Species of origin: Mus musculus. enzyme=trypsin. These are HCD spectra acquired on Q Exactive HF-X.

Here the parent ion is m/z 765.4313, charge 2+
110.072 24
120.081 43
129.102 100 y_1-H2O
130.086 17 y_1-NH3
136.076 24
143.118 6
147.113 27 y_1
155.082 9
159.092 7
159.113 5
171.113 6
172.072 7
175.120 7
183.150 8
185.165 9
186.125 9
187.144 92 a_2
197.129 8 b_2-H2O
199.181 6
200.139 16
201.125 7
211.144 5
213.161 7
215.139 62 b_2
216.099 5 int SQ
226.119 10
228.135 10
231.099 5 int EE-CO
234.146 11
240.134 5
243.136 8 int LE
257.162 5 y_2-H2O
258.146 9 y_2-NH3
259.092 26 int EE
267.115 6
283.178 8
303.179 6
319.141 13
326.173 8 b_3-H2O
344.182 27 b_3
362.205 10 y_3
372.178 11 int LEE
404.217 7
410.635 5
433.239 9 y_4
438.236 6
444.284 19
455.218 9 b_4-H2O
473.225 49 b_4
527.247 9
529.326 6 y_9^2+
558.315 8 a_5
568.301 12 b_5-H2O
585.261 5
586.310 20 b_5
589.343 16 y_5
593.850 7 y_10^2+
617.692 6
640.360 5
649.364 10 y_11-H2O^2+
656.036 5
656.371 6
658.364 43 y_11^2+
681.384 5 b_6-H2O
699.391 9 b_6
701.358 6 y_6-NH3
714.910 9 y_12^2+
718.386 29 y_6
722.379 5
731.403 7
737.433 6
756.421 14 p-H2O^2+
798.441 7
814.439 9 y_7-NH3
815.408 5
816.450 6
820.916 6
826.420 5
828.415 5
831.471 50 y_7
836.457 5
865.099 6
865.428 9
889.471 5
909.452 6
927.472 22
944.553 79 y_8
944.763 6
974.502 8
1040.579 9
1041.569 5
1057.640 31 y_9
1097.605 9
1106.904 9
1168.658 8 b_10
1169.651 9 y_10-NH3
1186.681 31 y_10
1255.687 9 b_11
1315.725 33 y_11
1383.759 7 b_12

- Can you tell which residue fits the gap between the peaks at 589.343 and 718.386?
  It works out to 129.043, which fits glutamate (E) (residue mass 129.043).

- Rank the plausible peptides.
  {"TLEEILLERASQK": 0.99}

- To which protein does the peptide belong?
  Zinc finger CCCH domain-containing protein 11A (Zc3h11a, Q6NZF1), residues 336 to 348.